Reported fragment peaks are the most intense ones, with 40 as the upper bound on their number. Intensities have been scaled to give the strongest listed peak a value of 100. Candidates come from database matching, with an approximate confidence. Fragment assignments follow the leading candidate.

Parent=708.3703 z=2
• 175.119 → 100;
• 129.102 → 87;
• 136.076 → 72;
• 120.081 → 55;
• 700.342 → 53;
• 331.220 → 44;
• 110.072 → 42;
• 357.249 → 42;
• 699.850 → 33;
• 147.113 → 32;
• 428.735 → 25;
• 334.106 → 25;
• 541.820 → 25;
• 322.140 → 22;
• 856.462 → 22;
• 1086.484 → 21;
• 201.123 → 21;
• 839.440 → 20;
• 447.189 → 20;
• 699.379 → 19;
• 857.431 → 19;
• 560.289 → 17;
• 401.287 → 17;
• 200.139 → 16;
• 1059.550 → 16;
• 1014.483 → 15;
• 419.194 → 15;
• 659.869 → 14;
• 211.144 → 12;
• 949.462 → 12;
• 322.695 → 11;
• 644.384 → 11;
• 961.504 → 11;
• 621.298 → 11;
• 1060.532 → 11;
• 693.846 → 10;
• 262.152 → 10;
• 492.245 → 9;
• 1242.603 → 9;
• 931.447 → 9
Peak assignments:
- y1, 175.119
- y2, 331.220
- b3, 334.106
- a4, 419.194
- y7^2+, 428.735
- b4, 447.189
- y9^2+, 541.820
- y5, 644.384
- precursor-NH3^2+, 699.850
- y7-NH3, 839.440
- y7, 856.462
First choice: MSDLIPDEALRR - 0.99
Precursor mass error: +1.6 ppm
Taxon: Mus musculus
Order taken from the database: M1-D3, P6-D7, E8-L10

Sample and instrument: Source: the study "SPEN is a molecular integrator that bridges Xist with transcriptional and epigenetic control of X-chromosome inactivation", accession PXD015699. The sample was prepared from Mus musculus. Proteins were digested with trypsin. The spectra come from Q Exactive HF-X, and fragmentation was by HCD.